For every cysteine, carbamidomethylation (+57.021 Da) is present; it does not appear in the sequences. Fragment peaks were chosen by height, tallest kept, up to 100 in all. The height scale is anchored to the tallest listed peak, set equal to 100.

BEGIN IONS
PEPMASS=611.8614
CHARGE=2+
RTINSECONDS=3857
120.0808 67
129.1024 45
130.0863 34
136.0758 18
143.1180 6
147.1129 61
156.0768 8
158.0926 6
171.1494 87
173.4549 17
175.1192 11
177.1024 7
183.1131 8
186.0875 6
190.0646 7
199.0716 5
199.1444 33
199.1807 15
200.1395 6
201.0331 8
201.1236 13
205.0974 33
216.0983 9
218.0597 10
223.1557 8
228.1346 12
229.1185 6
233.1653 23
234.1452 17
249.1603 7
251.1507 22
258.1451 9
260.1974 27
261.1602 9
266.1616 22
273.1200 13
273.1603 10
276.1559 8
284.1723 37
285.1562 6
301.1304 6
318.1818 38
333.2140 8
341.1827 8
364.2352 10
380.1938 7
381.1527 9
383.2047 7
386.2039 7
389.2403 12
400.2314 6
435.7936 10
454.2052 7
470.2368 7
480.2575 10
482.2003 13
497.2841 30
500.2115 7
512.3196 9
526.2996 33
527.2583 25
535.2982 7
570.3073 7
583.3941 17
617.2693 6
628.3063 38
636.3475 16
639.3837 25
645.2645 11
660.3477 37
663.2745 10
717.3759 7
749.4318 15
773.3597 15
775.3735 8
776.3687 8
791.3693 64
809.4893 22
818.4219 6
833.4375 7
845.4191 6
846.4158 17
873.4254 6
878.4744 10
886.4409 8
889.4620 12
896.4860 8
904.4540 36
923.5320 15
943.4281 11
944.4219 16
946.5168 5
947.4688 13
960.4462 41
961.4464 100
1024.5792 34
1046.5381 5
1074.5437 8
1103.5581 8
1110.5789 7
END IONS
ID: VVTNGIIHLEK
Confidence: confident, 99%
PTMs: none; Chemical formula: C55H95N15O16; Precursor mass error: +0.1 ppm; Backbone bonds with an ion: 8 of 10; Protein: Transcriptional regulator, DeoR family (lacR, D5RB96); Taxon: Fusobacterium nucleatum; Measured neutral mass: 1221.708 Da
Identified fragments: {"a2": 171.15, "y1": 147.11, "y1-H2O": 129.10, "y9": 1024.58, "y1-NH3": 130.09, "y4": 526.30, "b2": 199.14, "y5": 639.38, "y7": 809.49, "y8": 923.53, "int TNG": 273.12, "y3": 389.24, "int IIH": 364.24, "y2-H2O": 258.15, "y2": 276.16, "int TNGI": 386.20, "int HLE": 380.19, "int NGI": 285.16}
Likely also present: FGIIYTGGEHK, 2+, precursor 611.32. Ions: b2 205.10, y2 284.17, b3 318.18, y4 470.24, y5 527.26, y6 628.31, y7 791.37, y8 904.45

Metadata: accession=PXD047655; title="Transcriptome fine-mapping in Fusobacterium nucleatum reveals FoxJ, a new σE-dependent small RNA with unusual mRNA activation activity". Taxon: Fusobacterium nucleatum subsp. nucleatum ATCC 23726. Experimental condition: strain: ATCC 23726; material: cells; genome: NZ_CP028109.1. Proteins were proteolysed with trypsin. MS2 spectra: HCD, acquired on Orbitrap Fusion.